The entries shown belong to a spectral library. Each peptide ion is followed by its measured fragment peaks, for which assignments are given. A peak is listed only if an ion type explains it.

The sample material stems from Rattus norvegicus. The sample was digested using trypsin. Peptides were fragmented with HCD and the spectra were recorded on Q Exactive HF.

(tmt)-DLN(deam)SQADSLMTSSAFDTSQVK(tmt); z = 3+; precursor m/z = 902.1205
101.072	4	imm. Q
104.053	14	imm. M
120.081	10	imm. F
217.082	5	int(DT)
230.171	26	cleaved tag
233.095	7	int(MT)
263.103	4	int(FD)
345.198	5	b1
364.153	5	int(FDT)
376.276	100	y1
458.282	12	b2
475.346	57	y2
573.310	25	b3
586.378	4	y3-NH3
603.403	25	y3
660.344	11	b4
690.437	33	y4
788.398	18	b5
791.486	32	y5
859.439	13	b6
889.492	5	y6-NH3
906.510	38	y6
974.461	18	b7
1035.575	5	y7-H2O
1036.558	4	y7-NH3
1043.487	28	b8-H2O
1053.580	47	y7
1061.500	32	b8
1124.617	16	y8
1146.586	4	a9
1156.572	8	b9-H2O
1174.583	39	b9
1211.652	13	y9
1298.685	8	y10
1305.621	18	b10
1406.667	6	b11
1530.765	3	y12
1651.779	3	b14
Confidence in the match: very high, 99%

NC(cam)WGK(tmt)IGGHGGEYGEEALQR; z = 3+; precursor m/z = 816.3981
101.071	8	imm. Q
110.071	29	imm. H
175.119	56	y1
230.170	53	cleaved tag
252.108	10	int(GGH)
485.758	8	b6-H2O^2
487.298	17	y4
611.303	19	b9-H2O^2
616.337	15	y5
620.318	75	b9^2
639.824	10	b10-H2O^2
648.821	20	b10^2
673.312	34	y12^2
730.325	14	y14^2
741.852	22	b12^2
742.354	23	b12^2 iso1
745.389	23	y6
786.870	17	y15^2
802.398	33	y7
810.729	50	prec-NH3^3
823.383	16	b13^2
875.437	48	b5
965.465	43	y8
972.449	9	b16-NH3^2
988.513	13	b6
989.515	16	b6 iso1
1016.448	16	b17^2
1045.536	12	b7
1094.509	16	y9
1102.551	21	b8
1151.538	34	y10
1208.555	100	y11
1459.635	28	y14
Confidence in the match: very high, 99%

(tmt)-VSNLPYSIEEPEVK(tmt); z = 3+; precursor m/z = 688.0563
102.056	11	imm. E
136.076	15	imm. Y
173.129	8	int(SI-CO)
183.114	6	int(SI-H2O)
199.108	10	int(EP-CO)
201.124	9	int(SI)
227.103	16	int(EP)
230.171	54	cleaved tag
233.130	6	int(PY-CO)
243.136	5	int(IE)
259.093	7	int(EE)
261.125	5	int(PY)
329.241	6	b1
330.144	29	int(PYS-H2O)
348.157	8	int(PYS)
351.224	35	y4^2
376.276	75	y1
475.345	36	y2
530.315	25	b3
604.386	21	y3
615.406	13	a4
643.400	92	b4
701.441	100	y4
812.476	6	y5-H2O
830.491	13	y5
903.520	17	b6
959.526	13	y6
972.536	26	b7-H2O
990.548	20	b7
1103.630	5	b8
1232.675	5	b9
1361.707	7	b10
Confidence in the match: very high, 99%

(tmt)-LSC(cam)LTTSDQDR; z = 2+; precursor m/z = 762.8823
112.087	6	imm. R-NH3
158.092	6	y1-NH3
175.119	85	y1
230.171	100	cleaved tag
273.120	6	y2-NH3
315.260	19	a1
343.255	37	b1
418.205	80	y3
430.286	10	b2
562.325	6	a3
590.315	12	b3
675.410	7	a4
703.405	13	b4
753.868	38	prec-H2O^2
804.450	15	b5
822.355	12	y7
935.434	8	y8
992.529	6	b7
1107.564	42	b8
1182.509	31	y10
1350.640	28	b10
Confidence in the match: very high, 99%